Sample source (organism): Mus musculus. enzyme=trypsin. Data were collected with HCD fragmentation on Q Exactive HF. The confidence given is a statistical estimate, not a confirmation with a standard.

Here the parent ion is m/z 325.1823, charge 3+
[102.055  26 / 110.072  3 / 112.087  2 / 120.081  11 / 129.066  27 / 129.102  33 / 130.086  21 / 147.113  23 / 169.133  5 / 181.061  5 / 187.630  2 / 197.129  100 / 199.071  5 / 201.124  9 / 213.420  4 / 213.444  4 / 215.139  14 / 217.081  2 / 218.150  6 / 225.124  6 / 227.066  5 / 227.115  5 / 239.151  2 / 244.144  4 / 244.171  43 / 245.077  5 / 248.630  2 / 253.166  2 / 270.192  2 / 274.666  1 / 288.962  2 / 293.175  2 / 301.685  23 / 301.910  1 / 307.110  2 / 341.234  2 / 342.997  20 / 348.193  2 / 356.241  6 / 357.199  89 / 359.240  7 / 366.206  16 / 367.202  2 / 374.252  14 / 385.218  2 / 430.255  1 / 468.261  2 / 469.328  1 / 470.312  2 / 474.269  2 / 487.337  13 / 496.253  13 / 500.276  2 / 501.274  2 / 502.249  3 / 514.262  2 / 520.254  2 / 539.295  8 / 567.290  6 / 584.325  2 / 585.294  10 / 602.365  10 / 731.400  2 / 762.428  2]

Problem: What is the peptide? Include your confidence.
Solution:
1. EIEDLRAK [99%]

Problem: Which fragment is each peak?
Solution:
147.113	y1 +K
218.150	y2 +A
374.252	y3 +R
187.630	y3(2+)
487.337	y4 +L
244.171	y4(2+)
602.365	y5 +D
301.685	y5(2+)
731.400	y6 +E
366.206	y6(2+)
129.102	y1-H2O
130.086	y1-NH3
201.124	y2-NH3
356.241	y3-H2O
469.328	y4-H2O
470.312	y4-NH3
293.175	y5-NH3(2+)
357.199	y6-H2O(2+)
225.124	b2-H2O
102.055	a1
215.139	a2
217.081	ED-CO internal
227.066	ED-H2O internal
245.077	ED internal
270.192	LR internal
385.218	DLR internal
514.262	EDLR internal
112.087	R-NH3 immonium

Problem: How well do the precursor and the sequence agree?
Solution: +1.1 ppm, based on a calculated m/z of 325.1819.